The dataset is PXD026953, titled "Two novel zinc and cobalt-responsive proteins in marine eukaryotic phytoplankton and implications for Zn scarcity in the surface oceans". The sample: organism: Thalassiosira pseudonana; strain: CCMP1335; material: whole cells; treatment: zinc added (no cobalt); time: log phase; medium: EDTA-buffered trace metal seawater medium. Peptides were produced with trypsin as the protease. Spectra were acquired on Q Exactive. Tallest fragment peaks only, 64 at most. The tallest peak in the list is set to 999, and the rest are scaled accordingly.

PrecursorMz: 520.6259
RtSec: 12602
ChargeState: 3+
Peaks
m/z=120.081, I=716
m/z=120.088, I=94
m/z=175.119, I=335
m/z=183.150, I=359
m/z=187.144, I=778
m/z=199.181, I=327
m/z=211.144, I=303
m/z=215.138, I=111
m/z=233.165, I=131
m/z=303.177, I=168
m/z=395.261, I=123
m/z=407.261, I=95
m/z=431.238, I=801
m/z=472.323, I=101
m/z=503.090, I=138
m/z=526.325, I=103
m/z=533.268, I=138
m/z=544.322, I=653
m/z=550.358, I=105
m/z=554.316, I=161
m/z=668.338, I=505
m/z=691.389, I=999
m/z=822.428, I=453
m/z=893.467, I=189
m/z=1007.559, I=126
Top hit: TLEPILAMFIQQR (99%)
Formula: C71H118N18O19S; Precursor mass error: +1.1 ppm; Cleavages seen: 9 of 12; Order not shown by the fragments: T1-L2, E3-I5
Annotation: imm(F) (120.081) | y(1) (175.119) | internal-PI-CO (183.150) | a(2) (187.144) | internal-PI (211.144) | b(2) (215.138) | y(2) (303.177) | y(3) (431.238) | a(5) (526.325) | y(4) (544.322) | b(5) (554.316) | y(5) (691.389) | y(6) (822.428) | y(7) (893.467)